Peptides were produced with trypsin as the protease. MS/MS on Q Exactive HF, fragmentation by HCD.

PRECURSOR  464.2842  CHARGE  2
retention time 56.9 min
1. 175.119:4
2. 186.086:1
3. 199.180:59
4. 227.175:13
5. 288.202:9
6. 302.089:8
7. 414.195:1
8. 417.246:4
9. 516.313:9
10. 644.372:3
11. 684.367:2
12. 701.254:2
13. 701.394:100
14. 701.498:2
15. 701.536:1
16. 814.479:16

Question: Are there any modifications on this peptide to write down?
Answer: No modification to report.

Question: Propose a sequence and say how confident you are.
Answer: IIGQVEIR 99%

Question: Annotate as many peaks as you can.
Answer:
y1	175.119
GQ internal	186.086
a2	199.180
b2	227.175
y2	288.202
GQVE internal	414.195
y3	417.246
y4	516.313
y5	644.372
y6-NH3	684.367
y6	701.394
y7	814.479

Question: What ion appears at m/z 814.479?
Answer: The peak at m/z 814.479 is y7: the last 7 residues (IGQVEIR), charge 1+.

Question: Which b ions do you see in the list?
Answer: b2.

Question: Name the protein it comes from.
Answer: Translation initiation factor IF-2 (infB, A0A3S6QUA8, Liquorilactobacillus hordei), residues 697 to 704.

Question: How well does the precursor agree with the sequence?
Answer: Using the theoretical m/z of 464.2847, one obtains an error of -1.2 ppm.